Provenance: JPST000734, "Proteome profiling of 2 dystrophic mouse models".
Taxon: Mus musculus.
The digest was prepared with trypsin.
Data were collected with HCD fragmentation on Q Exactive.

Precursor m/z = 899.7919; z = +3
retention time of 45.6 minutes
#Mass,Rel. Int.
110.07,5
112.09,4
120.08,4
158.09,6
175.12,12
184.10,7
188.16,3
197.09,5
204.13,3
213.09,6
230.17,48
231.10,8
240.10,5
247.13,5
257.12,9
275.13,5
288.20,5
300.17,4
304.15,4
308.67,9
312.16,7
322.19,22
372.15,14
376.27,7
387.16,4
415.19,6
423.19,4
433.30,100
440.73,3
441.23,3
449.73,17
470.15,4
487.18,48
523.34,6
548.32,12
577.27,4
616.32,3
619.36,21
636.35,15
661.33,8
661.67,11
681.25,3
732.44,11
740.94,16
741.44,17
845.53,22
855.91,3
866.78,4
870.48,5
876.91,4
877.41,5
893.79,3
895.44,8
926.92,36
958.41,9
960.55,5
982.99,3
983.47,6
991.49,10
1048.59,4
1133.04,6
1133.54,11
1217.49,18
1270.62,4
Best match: [TMT6plex]-RDDQTLESGDK[Succinyl]YDIIADGK[TMT6plex]
Probability correct: 0.35
Not ruled out: none
Measured neutral mass: 2696.354 Da
Peak labels: 112.09 = Imm-R-NH3; 230.17 = tag ion; 308.67 = b3(2+); 376.27 = y1; 433.30 = y2; 548.32 = y3; 616.32 = b3; 619.36 = y4; 732.44 = y5; 845.53 = y6; 893.79 = prec-H2O(3+); 926.92 = b13(2+); 960.55 = y7; 983.47 = b14(2+); 1133.04 = b17(2+); 1133.54 = b17(2+) isotope